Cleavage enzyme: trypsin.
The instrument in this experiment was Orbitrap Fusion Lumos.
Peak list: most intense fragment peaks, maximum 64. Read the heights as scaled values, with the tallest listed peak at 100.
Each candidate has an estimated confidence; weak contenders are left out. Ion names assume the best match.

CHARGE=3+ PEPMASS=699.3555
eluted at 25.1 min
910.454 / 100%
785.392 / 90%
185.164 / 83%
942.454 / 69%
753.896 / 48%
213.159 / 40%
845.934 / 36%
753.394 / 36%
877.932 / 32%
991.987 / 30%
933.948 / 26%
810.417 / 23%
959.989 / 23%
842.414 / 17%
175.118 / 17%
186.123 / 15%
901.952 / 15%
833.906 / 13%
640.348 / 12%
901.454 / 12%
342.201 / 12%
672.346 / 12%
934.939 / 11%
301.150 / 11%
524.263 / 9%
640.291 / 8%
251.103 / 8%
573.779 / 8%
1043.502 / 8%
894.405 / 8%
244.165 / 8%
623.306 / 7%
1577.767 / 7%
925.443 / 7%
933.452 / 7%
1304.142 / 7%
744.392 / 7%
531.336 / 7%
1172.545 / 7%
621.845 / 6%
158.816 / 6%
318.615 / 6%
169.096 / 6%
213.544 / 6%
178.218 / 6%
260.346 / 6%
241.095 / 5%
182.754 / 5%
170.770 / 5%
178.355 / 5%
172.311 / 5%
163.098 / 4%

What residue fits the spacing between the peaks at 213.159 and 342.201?
With a residue mass of 129.043, glutamate (E) matches the gap of 129.042.

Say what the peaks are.
- y1 +R, 175.118
- y4 +TVR, 531.336
- y11^2, 672.346
- y13^2 +PE, 785.392
- y14^2 +N, 842.414
- y15^2 +A, 877.932
- y16^2 +E, 942.454
- y17^2 +V, 991.987
- b2 +IV, 213.159
- b3 +E, 342.201
- y11-CH4SO^2, 640.348
- y13-CH4SO^2, 753.394
- y14-CH4SO^2, 810.417
- y15-CH4SO^2, 845.934
- y16-CH4SO^2, 910.454
- y16-H2O^2, 933.452
- y16-NH3^2, 933.948
- y17-CH4SO^2, 959.989
- a2, 185.164
- y13-CH4SO^2 13C, 753.896

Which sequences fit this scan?
* IVEANPEVVSHNM[Oxidation]ETVRR	0.99

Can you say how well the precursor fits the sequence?
The calculated value is m/z 699.3566, and the resulting error is -1.6 ppm.